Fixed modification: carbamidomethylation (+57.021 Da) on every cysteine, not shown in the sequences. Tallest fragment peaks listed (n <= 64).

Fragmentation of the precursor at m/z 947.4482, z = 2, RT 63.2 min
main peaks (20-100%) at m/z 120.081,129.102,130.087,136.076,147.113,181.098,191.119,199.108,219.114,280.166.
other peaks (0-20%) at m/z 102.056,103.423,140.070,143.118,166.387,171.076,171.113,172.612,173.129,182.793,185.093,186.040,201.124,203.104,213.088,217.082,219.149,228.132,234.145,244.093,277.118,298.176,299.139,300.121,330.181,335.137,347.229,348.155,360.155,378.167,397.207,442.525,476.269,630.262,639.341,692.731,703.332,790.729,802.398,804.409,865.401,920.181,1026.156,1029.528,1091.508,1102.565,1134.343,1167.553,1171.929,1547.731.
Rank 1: AFETSEEALNYYETVK
Conf.: 99%
Other candidates: none found
Mods: none
Elemental formula: C85H124N18O31
Precursor error: +7.3 ppm
Bonds covered: 8 of 15
Precursor neutral mass: 1892.882 Da
Order not fixed by the main ion series: A1-F2, T4-A8, L9-N10, T14-V15
Peak labels: imm. F at 120.081; a2 at 191.119; b2 at 219.114; imm. Y at 136.076; y1-NH3 at 130.087; y1 at 147.113; y1-H2O at 129.102; y8 at 1029.528; internal TV-CO at 173.129; y5 at 639.341; y3 at 347.229; internal SE at 217.082; internal TV at 201.124; internal FE at 277.118; y4 at 476.269; y6 at 802.398; imm. E at 102.056; internal FET-H2O at 360.155; internal FET at 378.167; b3 at 348.155; internal LN at 228.132

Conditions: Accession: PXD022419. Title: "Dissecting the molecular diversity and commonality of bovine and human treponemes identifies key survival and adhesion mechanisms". Sample conditions: organism: Treponema sp. T19; material: cell pellet. Enzyme: trypsin. The instrument was Q Exactive.